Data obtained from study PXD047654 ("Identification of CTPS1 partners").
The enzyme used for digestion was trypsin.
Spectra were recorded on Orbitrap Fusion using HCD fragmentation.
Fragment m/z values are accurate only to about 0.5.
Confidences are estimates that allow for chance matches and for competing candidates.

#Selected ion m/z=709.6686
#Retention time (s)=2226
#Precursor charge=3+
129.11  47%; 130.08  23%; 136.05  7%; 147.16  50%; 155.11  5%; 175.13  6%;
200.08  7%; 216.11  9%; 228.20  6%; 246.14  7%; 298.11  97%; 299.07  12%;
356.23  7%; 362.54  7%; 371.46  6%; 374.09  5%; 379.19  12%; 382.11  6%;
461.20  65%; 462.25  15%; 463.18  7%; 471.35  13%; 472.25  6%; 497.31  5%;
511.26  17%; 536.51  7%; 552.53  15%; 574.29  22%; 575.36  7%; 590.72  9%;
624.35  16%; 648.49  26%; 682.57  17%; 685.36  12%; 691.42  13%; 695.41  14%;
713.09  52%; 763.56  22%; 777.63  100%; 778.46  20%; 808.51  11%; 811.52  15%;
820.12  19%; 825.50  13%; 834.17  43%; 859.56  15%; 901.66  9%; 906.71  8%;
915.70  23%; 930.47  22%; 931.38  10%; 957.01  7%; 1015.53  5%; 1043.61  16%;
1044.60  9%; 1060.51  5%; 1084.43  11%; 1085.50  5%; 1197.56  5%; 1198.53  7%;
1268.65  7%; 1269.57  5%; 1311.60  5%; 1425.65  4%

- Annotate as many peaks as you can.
  777.63 is b(14)++, 298.11 is y(2), 461.20 is y(3), 713.09 is b(13)++, 147.16 is y(1), 129.11 is y(1)-H2O, 834.17 is b(15)++, 648.49 is b(12)++, 915.70 is b(16)++, 930.47 is b(9), 574.29 is y(4), 820.12 is y(14)-H2O++, 1043.61 is b(10), 462.25 is y(3) isotope, 859.56 is b(8), 471.35 is b(4), 685.36 is y(5)-H2O, 1084.43 is y(8), 931.38 is b(9) isotope, 1044.60 is b(10) isotope, 906.71 is b(16)-H2O++, 136.05 is Y immonium, 356.23 is b(3), 575.36 is y(4) isotope, 1268.65 is y(10), 1197.56 is y(9), 1085.50 is y(8) isotope, 1269.57 is y(10) isotope

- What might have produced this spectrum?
  KNLDSTTVAIHDEEIYC(+47.98)K
Confidence: 85%
Could also be: n/a

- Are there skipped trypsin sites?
  1, located after K1.

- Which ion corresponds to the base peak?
  The identity of the m/z 777.63 peak is b(14)++: the first 14 residues (KNLDSTTVAIHDEE), charge 2+.

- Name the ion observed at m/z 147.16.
  m/z 147.16 is assigned as y(1), that is, the last residue (K), charge 1+.

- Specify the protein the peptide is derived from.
  Cysteine and glycine-rich protein 2 (CSRP2, Q16527), residues 42 to 59.